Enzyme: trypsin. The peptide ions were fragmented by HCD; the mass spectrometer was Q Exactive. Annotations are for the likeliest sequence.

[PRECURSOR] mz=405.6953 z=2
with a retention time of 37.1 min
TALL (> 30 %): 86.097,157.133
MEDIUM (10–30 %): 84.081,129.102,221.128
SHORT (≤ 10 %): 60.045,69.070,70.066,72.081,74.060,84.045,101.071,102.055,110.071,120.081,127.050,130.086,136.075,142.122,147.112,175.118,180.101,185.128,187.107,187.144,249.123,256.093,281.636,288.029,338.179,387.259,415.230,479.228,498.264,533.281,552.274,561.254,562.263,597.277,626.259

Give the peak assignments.
147.112 = y1, 479.228 = y4, 626.259 = y5, 185.128 = b2, 129.102 = y1-H2O, 130.086 = y1-NH3, 415.230 = y4-CH4SO, 562.263 = y5-CH4SO, 157.133 = a2, 84.081 = imm(K-NH3), 86.097 = imm(L/I)

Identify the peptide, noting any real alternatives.
1. ALM(ox)ANM(ox)K [secure]

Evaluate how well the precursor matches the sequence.
m/z (calc) = 405.6960; error = -1.8 ppm.

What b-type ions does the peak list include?
b2.

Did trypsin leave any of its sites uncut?
None were missed.